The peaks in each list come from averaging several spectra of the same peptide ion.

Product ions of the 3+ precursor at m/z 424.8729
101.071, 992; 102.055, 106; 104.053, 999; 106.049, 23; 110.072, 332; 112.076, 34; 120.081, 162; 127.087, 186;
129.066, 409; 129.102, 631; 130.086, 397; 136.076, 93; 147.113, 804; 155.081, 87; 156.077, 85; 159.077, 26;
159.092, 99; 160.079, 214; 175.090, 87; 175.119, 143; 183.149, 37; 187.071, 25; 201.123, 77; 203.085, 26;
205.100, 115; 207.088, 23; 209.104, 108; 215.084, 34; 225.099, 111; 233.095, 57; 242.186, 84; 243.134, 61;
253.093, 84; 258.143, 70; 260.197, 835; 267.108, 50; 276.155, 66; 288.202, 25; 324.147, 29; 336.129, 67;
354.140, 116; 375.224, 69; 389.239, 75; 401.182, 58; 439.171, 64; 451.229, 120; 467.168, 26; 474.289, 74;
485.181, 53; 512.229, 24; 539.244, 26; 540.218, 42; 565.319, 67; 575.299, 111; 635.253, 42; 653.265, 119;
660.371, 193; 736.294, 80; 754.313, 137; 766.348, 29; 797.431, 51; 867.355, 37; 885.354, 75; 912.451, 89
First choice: GAMTN[Deamidated]HWVDIK, probability 99%
Formula: C56H85N15O17S
Bonds covered: 8 of 10
Order not shown by the fragments: G1-A2, M3-T4
Ions assigned: y1 (147.113); y2 (260.197); y3 (375.224); y4 (474.289); y5 (660.371); y6 (797.431); y7 (912.451); b2 (129.066); y1-H2O (129.102); y1-NH3 (130.086); y2-H2O (242.186); a2 (101.071); internal-AM-CO (175.090); internal-AM (203.085); internal-MT-CO (205.100); internal-MT-H2O (215.084); internal-N[Deamidated]H-CO (225.099); internal-MT (233.095); internal-N[Deamidated]H (253.093); internal-HW (324.147); internal-TN[Deamidated]H-H2O (336.129); internal-TN[Deamidated]H (354.140); internal-WVD (401.182); internal-N[Deamidated]HW (439.171); internal-MTN[Deamidated]H (485.181); internal-TN[Deamidated]HW (540.218); imm M (104.053); imm H (110.072); imm W (159.092)

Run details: Sampled organism(s): Escherichia coli. Fragmentation = HCD.